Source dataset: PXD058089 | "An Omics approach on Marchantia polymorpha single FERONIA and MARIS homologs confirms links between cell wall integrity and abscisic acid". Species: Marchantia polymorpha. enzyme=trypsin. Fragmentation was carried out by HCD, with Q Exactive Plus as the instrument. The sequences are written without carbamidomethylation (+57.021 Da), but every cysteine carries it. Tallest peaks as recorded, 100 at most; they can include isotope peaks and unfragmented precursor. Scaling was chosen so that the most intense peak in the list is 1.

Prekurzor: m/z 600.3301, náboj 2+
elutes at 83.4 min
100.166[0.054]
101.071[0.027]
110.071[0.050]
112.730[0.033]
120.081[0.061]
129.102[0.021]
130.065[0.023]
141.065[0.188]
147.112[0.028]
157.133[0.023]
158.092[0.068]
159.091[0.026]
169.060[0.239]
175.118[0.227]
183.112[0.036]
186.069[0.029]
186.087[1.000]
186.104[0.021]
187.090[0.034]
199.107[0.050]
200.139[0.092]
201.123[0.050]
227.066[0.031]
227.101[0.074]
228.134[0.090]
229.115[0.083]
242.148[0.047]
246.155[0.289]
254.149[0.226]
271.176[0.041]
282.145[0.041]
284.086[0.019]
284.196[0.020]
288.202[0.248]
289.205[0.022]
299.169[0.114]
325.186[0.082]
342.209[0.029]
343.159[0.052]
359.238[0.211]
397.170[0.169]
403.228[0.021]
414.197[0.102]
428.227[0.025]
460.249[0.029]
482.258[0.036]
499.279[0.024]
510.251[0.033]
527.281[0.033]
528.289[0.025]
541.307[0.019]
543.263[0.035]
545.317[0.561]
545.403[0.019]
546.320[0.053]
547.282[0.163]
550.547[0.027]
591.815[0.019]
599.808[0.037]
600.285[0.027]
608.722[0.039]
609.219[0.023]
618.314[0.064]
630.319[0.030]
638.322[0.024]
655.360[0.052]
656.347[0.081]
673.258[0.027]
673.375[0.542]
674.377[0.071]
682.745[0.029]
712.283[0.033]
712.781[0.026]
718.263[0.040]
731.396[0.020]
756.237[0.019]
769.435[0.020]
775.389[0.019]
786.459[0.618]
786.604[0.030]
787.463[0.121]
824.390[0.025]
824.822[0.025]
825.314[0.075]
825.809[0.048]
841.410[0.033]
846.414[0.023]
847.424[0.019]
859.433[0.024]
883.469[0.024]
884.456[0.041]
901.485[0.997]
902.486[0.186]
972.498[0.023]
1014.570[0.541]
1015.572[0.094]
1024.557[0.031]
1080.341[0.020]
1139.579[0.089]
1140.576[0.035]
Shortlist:
1. ANLDLQWLAR (very high)
PTMs: none | Monoisotopic mass: 1198.6459 Da | Precursor error: -0.2 ppm | Share of listed intensity explained: 73% | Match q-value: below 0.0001 | Protein: Mannosylglycerate hydrolase MGH1-like glycoside hydrolase domain-containing protein (AXG93_203s1060, A0A176VKA5) | Organism: Marchantia polymorpha | Precursor neutral mass: 1198.646 Da | Residues the ladder does not order: A1-N2
Peak labels: [(175.118, "y1"), (246.155, "y2"), (359.238, "y3"), (545.317, "y4"), (673.375, "y5"), (786.459, "y6"), (901.485, "y7"), (1014.570, "y8"), (186.087, "b2"), (299.169, "b3"), (414.197, "b4"), (527.281, "b5"), (841.410, "b7"), (342.209, "y3-NH3"), (656.347, "y5-NH3"), (769.435, "y6-NH3"), (883.469, "y7-H2O"), (884.456, "y7-NH3"), (499.279, "y8-NH3²⁺"), (169.060, "b2-NH3"), (282.145, "b3-NH3"), (397.170, "b4-NH3"), (510.251, "b5-NH3"), (824.390, "b7-NH3"), (158.092, "a2"), (271.176, "a3"), (591.815, "precursor-NH3²⁺"), (200.139, "int(NL-CO)"), (201.123, "int(LD-CO)"), (228.134, "int(NL)"), (229.115, "int(LD)"), (242.148, "int(LQ)"), (343.159, "int(NLD)"), (428.227, "int(LQW)"), (541.307, "int(LQWL)"), (101.071, "immonium Q"), (159.091, "immonium W"), (187.090, "b2 M+1"), (546.320, "y4 M+1"), (674.377, "y5 M+1"), (787.463, "y6 M+1"), (902.486, "y7 M+1"), (1015.572, "y8 M+1")]
Probably mixed in: QDGGGDEDWHHFAVDLASGDIR [z=4] - y2 288.202, y3 403.228, y4 460.249, y5 547.282, y6 618.314